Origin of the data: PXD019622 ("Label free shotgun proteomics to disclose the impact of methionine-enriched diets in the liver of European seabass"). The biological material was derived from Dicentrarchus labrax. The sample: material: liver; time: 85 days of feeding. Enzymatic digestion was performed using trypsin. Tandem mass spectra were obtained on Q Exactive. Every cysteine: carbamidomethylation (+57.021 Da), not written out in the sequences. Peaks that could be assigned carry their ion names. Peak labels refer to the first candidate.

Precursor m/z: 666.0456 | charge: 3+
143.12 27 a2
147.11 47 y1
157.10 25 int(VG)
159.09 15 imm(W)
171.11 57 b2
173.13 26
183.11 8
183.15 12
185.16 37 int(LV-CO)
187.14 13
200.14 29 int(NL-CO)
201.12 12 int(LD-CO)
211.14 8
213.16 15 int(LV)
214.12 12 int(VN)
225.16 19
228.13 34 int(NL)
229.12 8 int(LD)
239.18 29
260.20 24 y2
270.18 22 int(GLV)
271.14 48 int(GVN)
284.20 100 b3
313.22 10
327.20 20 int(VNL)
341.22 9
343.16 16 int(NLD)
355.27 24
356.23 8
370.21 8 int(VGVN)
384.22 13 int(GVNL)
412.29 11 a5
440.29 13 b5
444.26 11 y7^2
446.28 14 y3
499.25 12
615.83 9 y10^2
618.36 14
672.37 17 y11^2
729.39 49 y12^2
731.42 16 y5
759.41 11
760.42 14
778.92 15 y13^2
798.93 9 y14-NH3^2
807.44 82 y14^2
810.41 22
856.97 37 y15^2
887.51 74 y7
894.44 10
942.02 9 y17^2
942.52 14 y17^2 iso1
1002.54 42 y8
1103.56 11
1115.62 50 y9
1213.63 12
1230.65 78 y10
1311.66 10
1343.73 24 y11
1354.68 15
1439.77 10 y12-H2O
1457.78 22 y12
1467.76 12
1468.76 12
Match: LGLVGVNLDLN[+0.9840]GVREWLK
Assignment confidence: confident
Also possible: none in contention
Modified residues: deamidation on N11
Calculated mass: 1995.1153 Da
Precursor mass error: -0.2 ppm
Intensity explained: 79%
Bonds covered: 15 of 17
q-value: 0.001
Neutral mass: 1995.115 Da